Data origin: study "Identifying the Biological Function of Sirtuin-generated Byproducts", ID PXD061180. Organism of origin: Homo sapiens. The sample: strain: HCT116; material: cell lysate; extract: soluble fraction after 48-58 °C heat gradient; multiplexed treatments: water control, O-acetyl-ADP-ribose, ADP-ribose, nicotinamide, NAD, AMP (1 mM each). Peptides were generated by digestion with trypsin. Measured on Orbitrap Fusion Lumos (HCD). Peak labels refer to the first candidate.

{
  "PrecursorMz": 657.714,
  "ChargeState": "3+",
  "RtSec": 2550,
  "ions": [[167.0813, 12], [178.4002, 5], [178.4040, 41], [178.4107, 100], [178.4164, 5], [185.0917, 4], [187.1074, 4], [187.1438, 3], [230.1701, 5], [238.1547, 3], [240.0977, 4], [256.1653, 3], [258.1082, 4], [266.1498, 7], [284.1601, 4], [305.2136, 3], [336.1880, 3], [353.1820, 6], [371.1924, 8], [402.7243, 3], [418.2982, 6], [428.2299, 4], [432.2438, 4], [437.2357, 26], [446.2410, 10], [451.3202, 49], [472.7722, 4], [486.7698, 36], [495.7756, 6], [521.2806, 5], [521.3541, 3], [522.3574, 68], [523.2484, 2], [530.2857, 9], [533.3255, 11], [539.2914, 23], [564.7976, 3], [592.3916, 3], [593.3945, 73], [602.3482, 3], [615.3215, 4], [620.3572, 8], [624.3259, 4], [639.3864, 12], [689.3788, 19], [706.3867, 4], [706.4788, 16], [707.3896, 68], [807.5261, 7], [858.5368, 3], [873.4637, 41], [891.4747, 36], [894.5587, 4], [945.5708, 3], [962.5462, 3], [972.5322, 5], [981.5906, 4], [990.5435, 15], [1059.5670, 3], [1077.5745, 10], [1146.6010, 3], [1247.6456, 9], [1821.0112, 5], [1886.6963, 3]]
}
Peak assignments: {"y(1) +K[+304.2071]": 451.3202, "y(2) +A": 522.3574, "y(3) +A": 593.3945, "y(4) +L": 706.4788, "y(5) +T": 807.5261, "y(6) +S": 894.5587, "y(7) +S": 981.5906, "b(1) +[+304.2071]-L": 418.2982, "b(2) +D": 533.3255, "b(3) +S": 620.3572, "b(4) +S": 707.3896, "b(6) +PS": 891.4747, "b(7) +V": 990.5435, "b(8) +S": 1077.5745, "b(3)-H2O": 602.3482, "b(4)-H2O": 689.3788, "b(6)-H2O": 873.4637, "b(7)-H2O": 972.5322, "b(8)-H2O": 1059.5670, "b(9)-H2O": 1146.6010, "b(10)-H2O": 1247.6456, "a(7)": 962.5462, "int. SP-H2O": 167.0813, "int. SP": 185.0917, "int. SV": 187.1074, "int. LAA": 256.1653, "int. PSV-H2O": 266.1498, "int. PSV": 284.1601, "int. SPSV": 371.1924, "intact tag": 305.2136}
Putative peptide: [+304.2071]-LDSSPSVSSTLAAK[+304.2071]
Confidence: 0.99
Close rivals: -
Modified residues: a TMTpro tag on the N-terminus and a TMTpro tag on K14
Formula: C73[13C]14H149N17[15N]4O29
Calculated monoisotopic mass: 1970.1181 Da
Explained intensity: 59%
Bond coverage: 12 of 13
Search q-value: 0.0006
From protein: Treacle protein (TCOF1, Q13428)
Protein positions: 1225-1238
Species: Homo sapiens
Measured neutral mass: 1970.120 Da
Residues the ladder does not order: P5-S6